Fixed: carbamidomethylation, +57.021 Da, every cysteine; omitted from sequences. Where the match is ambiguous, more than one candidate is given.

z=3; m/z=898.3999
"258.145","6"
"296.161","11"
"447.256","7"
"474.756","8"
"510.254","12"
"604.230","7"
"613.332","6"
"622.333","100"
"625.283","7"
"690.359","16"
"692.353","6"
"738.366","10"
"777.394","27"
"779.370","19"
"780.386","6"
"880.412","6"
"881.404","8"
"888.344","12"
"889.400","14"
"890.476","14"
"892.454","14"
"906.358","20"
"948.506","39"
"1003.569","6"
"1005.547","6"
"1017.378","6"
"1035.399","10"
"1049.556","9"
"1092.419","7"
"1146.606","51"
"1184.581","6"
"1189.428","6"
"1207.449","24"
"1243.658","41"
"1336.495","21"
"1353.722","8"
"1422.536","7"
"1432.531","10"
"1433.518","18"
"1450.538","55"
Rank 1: EGFRDEGDEGDENPPTPILDAYEK
Estimated confidence: 99%
Also possible: none in contention
Formula: C115H169N29O46 | Bonds covered: 12 of 23 | Source protein: Uncharacterized protein (Esi_0081_0070, D8LTA2) | Position in protein: 152-175 | Organism: Ectocarpus siliculosus | Residues whose order the peaks leave open: E1-D8, P17-I18, A21-K24
Ion assignments:
510.254: y4
625.283: y5
738.366: y6
948.506: y8
474.756: y8 2+
1049.556: y9
1146.606: y10
1243.658: y11
622.333: y11 2+
906.358: b8
1035.399: b9
1092.419: b10
1207.449: b11
604.230: b11 2+
1336.495: b12
1450.538: b13
258.145: y2-H2O
613.332: y11-H2O 2+
888.344: b8-H2O
1432.531: b13-H2O
1433.518: b13-NH3
1422.536: a13
296.161: internal-PPT

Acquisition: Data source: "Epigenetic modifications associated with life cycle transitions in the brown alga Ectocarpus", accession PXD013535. The sample was taken from Ectocarpus siliculosus. Experimental condition: strain: Ec32; material: histones from isolated nuclei; extract: acid-extracted histones, SDS-PAGE gel band, protease digest. Enzyme: trypsin. Run on Q Exactive HF-X, fragmented with HCD.